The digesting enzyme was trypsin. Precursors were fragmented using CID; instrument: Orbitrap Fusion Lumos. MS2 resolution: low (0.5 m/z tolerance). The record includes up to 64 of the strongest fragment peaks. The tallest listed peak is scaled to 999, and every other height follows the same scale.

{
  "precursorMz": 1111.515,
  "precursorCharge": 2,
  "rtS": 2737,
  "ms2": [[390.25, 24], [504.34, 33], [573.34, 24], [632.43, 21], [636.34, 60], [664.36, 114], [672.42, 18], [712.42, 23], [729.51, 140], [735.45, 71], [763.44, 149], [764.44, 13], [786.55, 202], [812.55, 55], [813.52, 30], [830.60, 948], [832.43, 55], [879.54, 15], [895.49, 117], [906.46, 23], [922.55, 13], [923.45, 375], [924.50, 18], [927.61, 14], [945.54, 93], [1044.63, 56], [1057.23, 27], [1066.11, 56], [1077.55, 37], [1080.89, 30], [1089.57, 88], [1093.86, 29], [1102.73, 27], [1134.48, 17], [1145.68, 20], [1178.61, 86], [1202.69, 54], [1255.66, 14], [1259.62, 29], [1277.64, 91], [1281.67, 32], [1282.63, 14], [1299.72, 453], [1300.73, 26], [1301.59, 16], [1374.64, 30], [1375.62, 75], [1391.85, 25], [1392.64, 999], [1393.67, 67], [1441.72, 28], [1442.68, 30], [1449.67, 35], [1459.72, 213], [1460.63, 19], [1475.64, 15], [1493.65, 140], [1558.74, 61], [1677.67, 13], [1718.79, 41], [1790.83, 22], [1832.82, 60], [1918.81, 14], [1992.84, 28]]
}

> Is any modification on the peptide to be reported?
Yes, it bears a TMT 6/10/11-plex tag on the N-terminus, carbamidomethylation on C1, carbamidomethylation on C3 and carbamidomethylation on C5.

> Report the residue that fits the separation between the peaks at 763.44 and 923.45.
The two peaks differ by 160.01; this matches cysteine (C) with carbamidomethylation, residue mass 160.03.

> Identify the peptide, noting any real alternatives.
[TMT6plex]-C[Carbamidomethyl]NC[Carbamidomethyl]VC[Carbamidomethyl]PGTVDTPSLQER
Confidence in the match: 99%

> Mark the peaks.
390.25	b1
504.34	b2
573.34	y10(2+)
632.43	y5
636.34	a3
664.36	b3
712.42	y6-NH3
729.51	y6
735.45	a4
763.44	b4
764.44	b4 13C
812.55	y7-H2O
830.60	y7
895.49	a5
906.46	b5-NH3
923.45	b5
924.50	b5 13C
927.61	y8-H2O
945.54	y8
1044.63	y9
1077.55	b7
1102.73	precursor-H2O(2+)
1145.68	y10
1178.61	b8
1202.69	y11
1259.62	b9-H2O
1277.64	b9
1281.67	y12-H2O
1299.72	y12
1300.73	y12 13C
1374.64	b10-H2O
1375.62	b10-NH3
1392.64	b10
1393.67	b10 13C
1441.72	y13-H2O
1442.68	y13-NH3
1459.72	y13
1460.63	y13 13C
1475.64	b11-H2O
1493.65	b11
1558.74	y14
1718.79	y15
1790.83	b14
1832.82	y16

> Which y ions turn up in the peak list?
y5, y6, y7, y8, y9, y10, y11, y12, y13, y14, y15 and y16.

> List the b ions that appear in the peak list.
b1, b2, b3, b4, b5, b7, b8, b9, b10, b11 and b14.

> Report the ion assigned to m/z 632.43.
The ion at m/z 632.43 is y5, corresponding to the last 5 residues (SLQER), charge 1+.

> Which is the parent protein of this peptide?
Dehydrogenase/reductase SDR family member 6 (BDH2, Q9BUT1), residues 172 to 188.